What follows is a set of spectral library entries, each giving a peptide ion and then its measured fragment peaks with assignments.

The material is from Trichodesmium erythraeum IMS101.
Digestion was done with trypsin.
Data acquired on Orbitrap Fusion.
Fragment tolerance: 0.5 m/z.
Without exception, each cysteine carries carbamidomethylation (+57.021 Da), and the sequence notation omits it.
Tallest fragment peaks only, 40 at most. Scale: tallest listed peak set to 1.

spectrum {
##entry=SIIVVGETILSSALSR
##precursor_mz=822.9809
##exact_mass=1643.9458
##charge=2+
mass/charge,Height,ion
173.2,0.145,a2
183.2,0.109,b2-H2O
185.2,0.092,
201.2,0.318,b2
211.2,0.104,
282.2,0.168,
314.2,0.499,b3
396.3,0.094,b4-NH3
410.2,0.157,
413.3,0.193,b4
450.2,0.119,
589.3,0.112,
620.3,0.255,y6
711.4,0.137,
733.4,0.269,y7
775.4,0.272,
836.4,0.146,
837.4,0.092,
839.4,0.160,
846.4,0.161,y8
888.5,0.237,
889.5,0.094,
923.4,0.122,
947.5,0.190,y9
948.5,0.090,y9 13C
952.5,0.154,
987.5,0.163,
1051.6,0.260,
1052.6,0.098,
1076.5,0.121,y10
1115.6,0.218,y11-H2O
1116.6,0.092,y11-H2O 13C
1122.6,0.170,
1133.6,1.000,y11
1134.6,0.491,y11 13C
1186.6,0.208,
1232.6,0.504,y12
1233.6,0.278,y12 13C
1331.8,0.173,y13
1332.7,0.105,y13 13C
}
Est. probability: 99%